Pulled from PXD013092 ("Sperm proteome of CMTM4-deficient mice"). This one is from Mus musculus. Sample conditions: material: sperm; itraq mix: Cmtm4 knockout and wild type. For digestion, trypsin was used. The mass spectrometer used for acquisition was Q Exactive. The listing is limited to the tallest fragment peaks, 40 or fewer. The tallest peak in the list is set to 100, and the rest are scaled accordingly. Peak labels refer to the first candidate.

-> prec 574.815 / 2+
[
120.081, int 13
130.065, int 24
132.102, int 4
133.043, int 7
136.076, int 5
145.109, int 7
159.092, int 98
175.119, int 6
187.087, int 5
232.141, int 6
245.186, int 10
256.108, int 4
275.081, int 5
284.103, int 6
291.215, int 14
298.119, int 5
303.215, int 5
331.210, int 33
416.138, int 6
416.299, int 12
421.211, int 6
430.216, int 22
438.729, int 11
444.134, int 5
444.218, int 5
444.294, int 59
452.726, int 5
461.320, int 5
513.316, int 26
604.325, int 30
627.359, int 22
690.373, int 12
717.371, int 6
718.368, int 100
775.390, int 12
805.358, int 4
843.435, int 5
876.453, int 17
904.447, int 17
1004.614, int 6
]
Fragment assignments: y1 +I 132.102 | y2 +I 245.186 | b1 +(+144.10)-S 232.141 | b2 +V 331.210 | b3 +L 444.294 | b4 +C(+57.02) 604.325 | b5 +N 718.368 | b6 +W 904.447 | a2 303.215 | a3 416.299 | a5 690.373 | a6 876.453 | internal C(+57.02)N 275.081 | immonium C(cam) 133.043 | immonium W 159.092 | tag ion 145.109
Proposed peptides:
- (+144.10)-SVLC(+57.02)NWII: 99%
Calculated monoisotopic mass: 1147.6182 Da
Share of listed intensity explained: 65%
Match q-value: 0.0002
Taxon: Mus musculus